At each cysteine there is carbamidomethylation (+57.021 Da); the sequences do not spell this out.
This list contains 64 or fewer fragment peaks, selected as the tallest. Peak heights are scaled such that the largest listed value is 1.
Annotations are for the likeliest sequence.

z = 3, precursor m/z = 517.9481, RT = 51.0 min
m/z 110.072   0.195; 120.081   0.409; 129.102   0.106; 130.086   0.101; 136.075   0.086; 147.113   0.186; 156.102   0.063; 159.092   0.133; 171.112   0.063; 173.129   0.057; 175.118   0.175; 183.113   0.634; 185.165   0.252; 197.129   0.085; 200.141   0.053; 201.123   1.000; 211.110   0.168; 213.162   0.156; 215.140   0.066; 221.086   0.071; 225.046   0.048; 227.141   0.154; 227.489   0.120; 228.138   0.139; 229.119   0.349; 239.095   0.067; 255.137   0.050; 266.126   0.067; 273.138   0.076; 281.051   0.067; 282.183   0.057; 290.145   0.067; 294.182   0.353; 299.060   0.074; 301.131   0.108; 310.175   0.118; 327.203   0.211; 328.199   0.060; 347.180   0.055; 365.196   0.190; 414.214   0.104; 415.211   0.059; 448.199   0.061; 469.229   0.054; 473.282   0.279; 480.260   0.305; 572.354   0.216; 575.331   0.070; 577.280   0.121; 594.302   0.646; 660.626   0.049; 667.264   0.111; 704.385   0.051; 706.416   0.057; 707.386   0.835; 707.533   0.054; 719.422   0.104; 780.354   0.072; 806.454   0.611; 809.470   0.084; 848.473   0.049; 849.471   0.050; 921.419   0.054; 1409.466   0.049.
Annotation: 175.118 y1 +R | 473.282 y4 +ANL | 572.354 y5 +V | 719.422 y6 +F | 848.473 y7 +E | 266.126 b2 +QH | 365.196 b3 +V | 575.331 b5 +PL | 704.385 b6 +E | 480.260 y8-H2O^2+ | 347.180 b3-H2O | 469.229 internal-PLEE | 110.072 imm H | 120.081 imm F | 849.471 y7 iso1
Proposed sequence: QHVPLEEFVANLR [firm, 99%]
Formula: C70H110N20O20
Calculated monoisotopic mass: 1550.8205 Da
Mass error: +1.3 ppm
Bonds covered: 8 of 12
Taxon: Bos taurus
Residues whose order the peaks leave open: Q1-H2, P4-L5, A10-L12

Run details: Derived from Bos taurus. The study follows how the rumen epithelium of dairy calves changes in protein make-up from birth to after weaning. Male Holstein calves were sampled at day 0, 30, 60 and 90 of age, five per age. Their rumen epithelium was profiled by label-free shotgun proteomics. Experimental condition: strain: Holstein; material: rumen epithelium. The protease here was trypsin. These are HCD spectra acquired on Q Exactive HF.